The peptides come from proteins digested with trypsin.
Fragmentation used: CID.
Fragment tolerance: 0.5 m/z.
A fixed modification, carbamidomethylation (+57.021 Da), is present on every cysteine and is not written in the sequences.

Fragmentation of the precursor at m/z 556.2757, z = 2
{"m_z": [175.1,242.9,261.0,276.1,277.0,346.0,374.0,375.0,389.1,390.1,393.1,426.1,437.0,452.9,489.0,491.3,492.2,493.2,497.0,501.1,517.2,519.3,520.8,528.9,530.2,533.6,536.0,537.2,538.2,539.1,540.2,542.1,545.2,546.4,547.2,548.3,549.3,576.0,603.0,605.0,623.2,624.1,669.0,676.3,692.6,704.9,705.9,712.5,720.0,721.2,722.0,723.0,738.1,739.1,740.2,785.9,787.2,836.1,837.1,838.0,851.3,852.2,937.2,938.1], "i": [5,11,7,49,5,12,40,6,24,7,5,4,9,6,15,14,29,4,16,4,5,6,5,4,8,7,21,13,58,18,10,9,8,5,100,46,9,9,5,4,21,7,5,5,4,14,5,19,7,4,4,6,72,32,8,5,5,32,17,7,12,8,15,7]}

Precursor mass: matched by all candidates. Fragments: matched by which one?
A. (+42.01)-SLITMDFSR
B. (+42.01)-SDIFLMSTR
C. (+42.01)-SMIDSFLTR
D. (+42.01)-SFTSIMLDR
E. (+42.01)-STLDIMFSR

(+42.01)-SMIDSFLTR, listed as C.

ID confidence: 99%
Ion assignments:
175.1,y1
242.9,b2-H2O
261.0,b2
276.1,y2
346.0,a3
374.0,b3
375.0,b3 M+1
389.1,y3
390.1,y3 M+1
426.1,y7²⁺
489.0,b4
536.0,y4
547.2,precursor-H2O²⁺
576.0,b5
623.2,y5
624.1,y5 M+1
723.0,b6
738.1,y6
739.1,y6 M+1
836.1,b7
837.1,b7 M+1
851.3,y7
852.2,y7 M+1
937.2,b8
938.1,b8 M+1